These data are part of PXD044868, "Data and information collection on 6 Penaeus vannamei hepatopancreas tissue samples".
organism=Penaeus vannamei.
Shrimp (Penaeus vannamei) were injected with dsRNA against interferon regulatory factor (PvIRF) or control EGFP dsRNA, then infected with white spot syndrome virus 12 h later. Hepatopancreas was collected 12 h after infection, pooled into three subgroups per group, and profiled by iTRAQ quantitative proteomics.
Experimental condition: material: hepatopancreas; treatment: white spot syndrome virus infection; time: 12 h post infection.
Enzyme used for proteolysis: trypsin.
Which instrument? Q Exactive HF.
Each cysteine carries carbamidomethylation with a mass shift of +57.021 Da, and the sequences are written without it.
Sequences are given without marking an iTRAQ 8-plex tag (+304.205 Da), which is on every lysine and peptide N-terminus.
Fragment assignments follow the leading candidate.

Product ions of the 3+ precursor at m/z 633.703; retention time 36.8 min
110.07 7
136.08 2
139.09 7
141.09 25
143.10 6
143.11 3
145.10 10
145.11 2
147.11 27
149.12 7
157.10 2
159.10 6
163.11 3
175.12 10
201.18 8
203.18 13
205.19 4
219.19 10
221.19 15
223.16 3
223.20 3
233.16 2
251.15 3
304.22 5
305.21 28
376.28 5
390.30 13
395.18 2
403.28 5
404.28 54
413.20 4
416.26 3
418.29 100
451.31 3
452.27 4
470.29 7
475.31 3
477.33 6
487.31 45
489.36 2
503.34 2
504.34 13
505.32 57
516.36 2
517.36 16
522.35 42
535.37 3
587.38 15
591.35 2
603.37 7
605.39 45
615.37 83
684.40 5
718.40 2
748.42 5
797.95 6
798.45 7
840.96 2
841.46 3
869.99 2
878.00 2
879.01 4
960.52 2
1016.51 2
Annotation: y1 at 175.12, y6 at 684.40, y8(2+) at 470.29, y10(2+) at 591.35, y13(2+) at 748.42, b1 at 404.28, b4 at 718.40, b6 at 960.52, a1 at 376.28
Candidate peptides:
  VGQEIEVRPGIIER | probable, 90%
Modified residues: only the fixed ones | Theoretical neutral mass: 1898.0892 Da | Stretches of unproven order: G2-E4, I5-E6, V7-R8, P9-E13